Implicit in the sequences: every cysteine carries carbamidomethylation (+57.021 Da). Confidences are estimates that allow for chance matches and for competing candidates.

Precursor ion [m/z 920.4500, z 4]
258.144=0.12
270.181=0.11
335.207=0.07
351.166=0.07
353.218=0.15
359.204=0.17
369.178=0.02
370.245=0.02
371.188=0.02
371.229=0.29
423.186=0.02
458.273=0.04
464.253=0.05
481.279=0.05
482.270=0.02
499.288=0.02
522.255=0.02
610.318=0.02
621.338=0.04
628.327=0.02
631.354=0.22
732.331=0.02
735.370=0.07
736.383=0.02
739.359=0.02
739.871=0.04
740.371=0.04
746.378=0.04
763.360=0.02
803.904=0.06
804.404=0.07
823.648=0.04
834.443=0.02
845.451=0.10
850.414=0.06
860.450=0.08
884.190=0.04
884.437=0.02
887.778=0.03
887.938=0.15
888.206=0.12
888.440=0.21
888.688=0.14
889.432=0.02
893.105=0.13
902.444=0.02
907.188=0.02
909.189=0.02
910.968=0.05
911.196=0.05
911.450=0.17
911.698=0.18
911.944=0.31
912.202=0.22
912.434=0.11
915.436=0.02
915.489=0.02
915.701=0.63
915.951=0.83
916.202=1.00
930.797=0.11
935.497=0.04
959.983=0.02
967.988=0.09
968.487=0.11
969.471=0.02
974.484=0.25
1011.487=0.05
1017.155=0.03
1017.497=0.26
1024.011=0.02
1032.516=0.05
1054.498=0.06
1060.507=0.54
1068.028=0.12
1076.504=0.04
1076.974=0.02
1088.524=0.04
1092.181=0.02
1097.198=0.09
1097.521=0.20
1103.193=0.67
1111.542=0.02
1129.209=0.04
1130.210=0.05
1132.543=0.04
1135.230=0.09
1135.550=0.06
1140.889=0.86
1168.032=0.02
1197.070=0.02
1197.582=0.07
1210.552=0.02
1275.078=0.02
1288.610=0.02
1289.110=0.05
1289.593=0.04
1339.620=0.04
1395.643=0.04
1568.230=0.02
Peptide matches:
1. EKLQEEMLQREEAENTLQSFRQDVDNASLAR at M+1 (confidence 0.85)
2. something unlisted (confidence 0.15)
Modified residues: none; Chemical formula: C152H249N47O57S; Monoisotopic mass: 3676.7751 Da; Explained intensity: 67%; Organism: Homo sapiens; Observed mass: 3677.771 Da (M+1 peak); Residues the ladder does not order: S19-R21, Q22-D23, A27-R31
Assigned peaks: 258.14 b2; 353.22 b3-H2O; 370.25 KLQ internal; 371.23 b3; 481.28 b4-H2O; 499.29 b4; 610.32 b5-H2O; 628.33 b5; 631.35 y6; 739.36 b6-H2O; 739.87 y13 2+; 740.37 y13 2+ iso1; 746.38 y7; 763.36 b12-H2O 2+; 803.90 y14 2+; 804.40 y14 2+ iso1; 845.45 y8; 850.41 y22 3+; 860.45 y15 2+; 887.94 y30 4+; 893.11 y23 3+; 902.44 y16-NH3 2+; 910.97 y16 2+; 915.70 p-H2O 4+; 915.95 p-NH3 4+; 916.20 p-NH3 4+ iso1; 930.80 y24 3+; 967.99 y17 2+; 968.49 y17 2+ iso1; 974.48 y25 3+; 1017.50 y26 3+; 1032.52 y18 2+; 1054.50 b26 3+; 1060.51 y27 3+; 1068.03 y19 2+; 1088.52 y10; 1103.19 y28 3+; 1111.54 b9-H2O; 1132.54 y20 2+; 1140.89 y29 3+; 1197.07 y21 2+

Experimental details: The material is from Homo sapiens. Sample details: material: saphenous vein tissue; clinical group: normal saphenous vein; extract: 4 M guanidine hydrochloride extract. The digestion used trypsin. Fragmented using HCD.